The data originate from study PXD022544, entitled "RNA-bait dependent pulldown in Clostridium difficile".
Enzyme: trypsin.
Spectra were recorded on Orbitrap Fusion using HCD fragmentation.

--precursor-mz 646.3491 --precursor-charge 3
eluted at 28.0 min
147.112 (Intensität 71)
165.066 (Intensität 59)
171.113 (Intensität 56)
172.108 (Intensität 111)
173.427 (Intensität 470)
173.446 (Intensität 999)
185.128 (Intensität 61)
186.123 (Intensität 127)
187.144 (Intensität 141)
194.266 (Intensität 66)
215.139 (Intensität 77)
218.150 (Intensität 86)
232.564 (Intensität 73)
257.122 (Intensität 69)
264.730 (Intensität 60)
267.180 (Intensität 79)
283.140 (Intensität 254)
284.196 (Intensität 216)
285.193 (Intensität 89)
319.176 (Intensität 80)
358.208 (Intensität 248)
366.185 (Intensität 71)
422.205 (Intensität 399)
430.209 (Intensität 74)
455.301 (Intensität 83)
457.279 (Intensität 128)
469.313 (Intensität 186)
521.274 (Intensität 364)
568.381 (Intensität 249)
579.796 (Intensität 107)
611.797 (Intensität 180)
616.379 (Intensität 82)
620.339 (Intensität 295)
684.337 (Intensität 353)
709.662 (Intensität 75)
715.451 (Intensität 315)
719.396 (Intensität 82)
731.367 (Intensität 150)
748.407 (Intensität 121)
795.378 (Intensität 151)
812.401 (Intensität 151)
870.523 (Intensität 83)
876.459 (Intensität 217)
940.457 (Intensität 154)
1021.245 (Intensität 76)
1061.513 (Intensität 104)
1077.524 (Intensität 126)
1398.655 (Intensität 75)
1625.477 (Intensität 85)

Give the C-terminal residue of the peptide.
K (lysine).

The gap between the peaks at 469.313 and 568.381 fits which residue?
Measured gap 99.068 versus residue mass 99.068: a match to valine (V).

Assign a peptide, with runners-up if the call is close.
GKVALVFPGQGAQYVGM(ox)AK (confidence 0.99)

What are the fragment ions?
147.112 [y1], 218.150 [y2], 422.205 [y4], 521.274 [y5], 684.337 [y6], 812.401 [y7], 940.457 [y9], 611.797 [y12 2+], 876.459 [y17 2+], 186.123 [b2], 285.193 [b3], 469.313 [b5], 568.381 [b6], 715.451 [b7], 358.208 [y4-CH4SO], 457.279 [y5-CH4SO], 620.339 [y6-CH4SO], 579.796 [y12-CH4SO 2+], 267.180 [b3-H2O], 257.122 [QGA internal], 283.140 [PGQ internal], 284.196 [VAL internal], 430.209 [FPGQ internal]